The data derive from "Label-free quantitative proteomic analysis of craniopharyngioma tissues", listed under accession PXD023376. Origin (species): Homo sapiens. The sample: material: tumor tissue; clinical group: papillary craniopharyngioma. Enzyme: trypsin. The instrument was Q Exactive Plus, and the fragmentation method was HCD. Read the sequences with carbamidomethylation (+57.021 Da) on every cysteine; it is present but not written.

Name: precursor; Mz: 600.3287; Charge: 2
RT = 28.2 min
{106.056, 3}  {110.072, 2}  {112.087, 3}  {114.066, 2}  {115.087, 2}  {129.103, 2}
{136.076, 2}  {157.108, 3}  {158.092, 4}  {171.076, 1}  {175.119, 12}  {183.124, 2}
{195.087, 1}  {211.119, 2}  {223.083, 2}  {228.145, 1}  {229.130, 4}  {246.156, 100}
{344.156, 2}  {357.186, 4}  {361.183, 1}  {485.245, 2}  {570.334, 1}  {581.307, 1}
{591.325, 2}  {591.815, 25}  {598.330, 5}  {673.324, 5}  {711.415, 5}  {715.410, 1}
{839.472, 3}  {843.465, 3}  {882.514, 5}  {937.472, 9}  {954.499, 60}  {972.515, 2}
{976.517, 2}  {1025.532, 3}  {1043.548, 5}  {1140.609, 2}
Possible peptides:
* RAEQLLQDAR (0.99)
Elemental formula: C49H86N18O17 | Monoisotopic mass: 1198.6418 Da | Intensity explained: 89% | Bonds covered: 9 of 9 | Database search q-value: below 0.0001 | Protein match: Laminin subunit beta-2 (LAMB2, P55268) | Position in protein: 1582-1591 | Taxon: Homo sapiens | Order not shown by the fragments: none
Assigned peaks:
y2	246.156
b8	954.499
prec-NH3++	591.815
y1	175.119
b8-NH3	937.472
y9	1043.548
b6	711.415
b5	598.330
y2-NH3	229.130
b3	357.186
y1-NH3	158.092
b9	1025.532
y7	843.465
y1-H2O	157.108
b7	839.472
imm R-NH3	112.087
y8	972.515
prec-H2O++	591.325
b2-NH3	211.119
y3-NH3	344.156
b4	485.245
a5	570.334
b2	228.145
y6	715.410
y3	361.183
b5-NH3	581.307